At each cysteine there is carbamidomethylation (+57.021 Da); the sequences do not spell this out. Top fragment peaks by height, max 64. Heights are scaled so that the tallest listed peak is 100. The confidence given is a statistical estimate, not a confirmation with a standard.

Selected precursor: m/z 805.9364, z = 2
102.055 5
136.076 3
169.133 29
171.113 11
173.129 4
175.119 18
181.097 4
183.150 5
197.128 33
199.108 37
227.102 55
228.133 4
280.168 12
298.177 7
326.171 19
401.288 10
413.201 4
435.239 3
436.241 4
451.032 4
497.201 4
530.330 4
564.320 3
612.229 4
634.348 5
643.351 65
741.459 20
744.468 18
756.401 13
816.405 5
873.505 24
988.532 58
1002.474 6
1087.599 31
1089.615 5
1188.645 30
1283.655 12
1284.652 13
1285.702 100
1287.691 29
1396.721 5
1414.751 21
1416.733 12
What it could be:
#1 VPEPTVDETIEILR [99%]
Modified residues: none
Theoretical neutral mass: 1609.8563 Da
Backbone bonds with an ion: 11 of 13
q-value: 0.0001
Neutral mass: 1609.858 Da
Peaks accounted for: imm. E = 102.06, a2 = 169.13, int PT-CO = 171.11, y1 = 175.12, int PT-H2O = 181.10, b2 = 197.13, int PT = 199.11, int PE = 227.10, a3 = 298.18, b3 = 326.17, y3 = 401.29, int PTVD = 413.20, y4 = 530.33, y11-H2O++ = 634.35, y11++ = 643.35, y6 = 744.47, y13++ = 756.40, y7 = 873.51, y8 = 988.53, y9 = 1087.60, y10 = 1188.65, y11 = 1285.70, y12-H2O = 1396.72, y12 = 1414.75

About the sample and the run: Digestion: trypsin. For these measurements the instrument was Q Exactive.